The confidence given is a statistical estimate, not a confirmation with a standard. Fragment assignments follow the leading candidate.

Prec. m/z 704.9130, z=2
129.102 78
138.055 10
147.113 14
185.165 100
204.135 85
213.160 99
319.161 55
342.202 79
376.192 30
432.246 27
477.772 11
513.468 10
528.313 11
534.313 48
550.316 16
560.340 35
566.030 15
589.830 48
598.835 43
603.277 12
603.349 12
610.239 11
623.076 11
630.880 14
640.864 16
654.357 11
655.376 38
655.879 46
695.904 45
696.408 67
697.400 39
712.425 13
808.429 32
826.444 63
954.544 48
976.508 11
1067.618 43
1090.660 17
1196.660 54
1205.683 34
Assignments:
- 147.113: y1 +K
- 204.135: y2 +G
- 319.161: y3 +D
- 432.246: y4 +L
- 560.340: y5 +K
- 697.400: y6 +H
- 826.444: y7 +E
- 954.544: y8 +K
- 477.772: y8 2+
- 1067.618: y9 +L
- 534.313: y9 2+
- 1196.660: y10 +E
- 598.835: y10 2+
- 655.376: y11 2+ +L
- 213.160: b2 +VL
- 342.202: b3 +E
- 712.425: b6 +LKE
- 1090.660: b9 +HKL
- 1205.683: b10 +D
- 603.349: b10 2+
- 129.102: y1-H2O
- 808.429: y7-H2O
- 589.830: y10-H2O 2+
- 185.165: a2
- 695.904: precursor-H2O 2+
- 655.879: y11 2+ isotope
- 696.408: precursor-H2O 2+ isotope
Leading candidate: VLELKEHKLDGK
Chance of being right: 99%
Mods: none
Monoisotopic mass: 1407.8086 Da
Explained intensity: 88%
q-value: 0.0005
From protein: Heterogeneous nuclear ribonucleoprotein D-like (HNRNPDL, O14979)
Organism: Homo sapiens
Precursor neutral mass: 1407.811 Da
Order not shown by the fragments: none

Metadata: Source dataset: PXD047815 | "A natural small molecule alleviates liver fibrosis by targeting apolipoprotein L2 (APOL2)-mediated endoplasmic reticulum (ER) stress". Organism: Homo sapiens. Sample conditions: strain: LX-2; material: cell lysate; treatment: TGF-β1. Proteolysis: trypsin. The instrument in this experiment was Q Exactive; ions were fragmented by HCD.